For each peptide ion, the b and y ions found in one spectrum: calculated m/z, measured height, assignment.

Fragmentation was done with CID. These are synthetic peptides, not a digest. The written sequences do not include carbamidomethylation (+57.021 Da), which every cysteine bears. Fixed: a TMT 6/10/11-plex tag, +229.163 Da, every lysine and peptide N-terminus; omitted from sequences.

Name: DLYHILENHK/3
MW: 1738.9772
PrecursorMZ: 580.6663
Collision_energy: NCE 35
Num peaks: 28
257.1710 13 y2^2+
314.1924 15 y3^2+
345.1971 7 b1
376.2757 49 y1
378.7137 9 y4^2+
379.7054 100 b4^2+
435.2558 37 y5^2+
436.2474 64 b5^2+
458.2812 9 b2
491.7978 20 y6^2+
492.7894 35 b6^2+
513.3347 39 y2
557.3107 59 b7^2+
560.3273 11 y7^2+
614.3322 36 b8^2+
621.3445 31 b3
627.3776 32 y3
641.8589 2 y8^2+
682.8616 24 b9^2+
698.4009 4 y9^2+
756.4202 41 y4
758.4034 43 b4
869.5042 20 y5
871.4875 22 b5
982.5883 2 y6
984.5716 6 b6
1113.6141 7 b7
1227.6571 3 b8

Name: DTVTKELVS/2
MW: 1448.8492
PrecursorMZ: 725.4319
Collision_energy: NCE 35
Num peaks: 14
345.1971 7 b1
402.7551 1 y5^2+
446.2448 4 b2
447.2449 1 y4
502.8131 10 y7^2+
545.3132 6 b3
553.3369 5 y8^2+
566.8344 48 b6^2+
623.3764 100 b7^2+
646.3609 2 b4
804.5028 2 y5
905.5505 5 y6
1004.6190 1 y7
1105.6666 2 y8

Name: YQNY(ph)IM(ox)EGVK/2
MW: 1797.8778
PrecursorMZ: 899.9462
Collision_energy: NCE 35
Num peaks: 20
376.2757 100 y1
393.2336 40 b1
475.3441 14 y2
521.2921 35 b2
532.3656 96 y3
582.7823 1 y7^2+
635.3350 20 b3
661.4082 26 y4
703.8331 2 y9^2+
808.4436 26 y5
878.3647 50 b4
921.5276 16 y6
991.4488 37 b5
1138.4841 19 b6
1164.5574 9 y7
1267.5267 53 b7
1278.6002 22 y8
1324.5482 13 b8
1406.6588 3 y9
1423.6166 65 b9

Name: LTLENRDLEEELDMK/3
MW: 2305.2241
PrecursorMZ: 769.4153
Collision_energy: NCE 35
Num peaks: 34
343.2543 9 b1
368.2173 1 y4^2+
376.2757 23 y1
444.3019 6 b2
478.7899 2 b6^2+
507.3162 56 y2
536.3034 26 b7^2+
557.3860 9 b3
561.7811 2 y7^2+
592.8455 7 b8^2+
618.3232 4 y8^2+
622.3431 15 y3
657.3668 22 b9^2+
675.8367 1 y9^2+
686.4286 31 b4
721.8881 25 b10^2+
735.4272 19 y4
786.4094 28 b11^2+
800.4716 7 b5
810.9087 43 y11^2+
842.9514 10 b12^2+
864.4698 12 y5
875.4299 6 y12^2+
900.4648 100 b13^2+
931.9720 5 y13^2+
956.5726 2 b6
965.9851 9 b14^2+
982.4958 22 y14^2+
993.5124 11 y6
1071.5996 1 b7
1122.5551 2 y7
1235.6390 6 y8
1313.7262 1 b9
1350.6660 2 y9

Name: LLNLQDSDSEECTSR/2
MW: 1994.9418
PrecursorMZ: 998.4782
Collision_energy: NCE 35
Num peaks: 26
343.2543 14 b1
363.1987 1 y3
456.3383 18 b2
523.2293 16 y4
570.3813 27 b3
652.2719 20 y5
683.4653 21 b4
781.3145 4 y6
811.5239 20 b5
868.3465 100 y7
926.5508 90 b6
983.3735 6 y8
1013.5829 4 b7
1070.4055 86 y9
1128.6099 76 b8
1185.4325 20 y10
1215.6418 5 b9
1313.4910 16 y11
1344.6844 17 b10
1426.5751 15 y12
1473.7271 16 b11
1540.6180 25 y13
1633.7577 3 b12
1653.7020 25 y14
1734.8054 2 b13
1821.8374 6 b14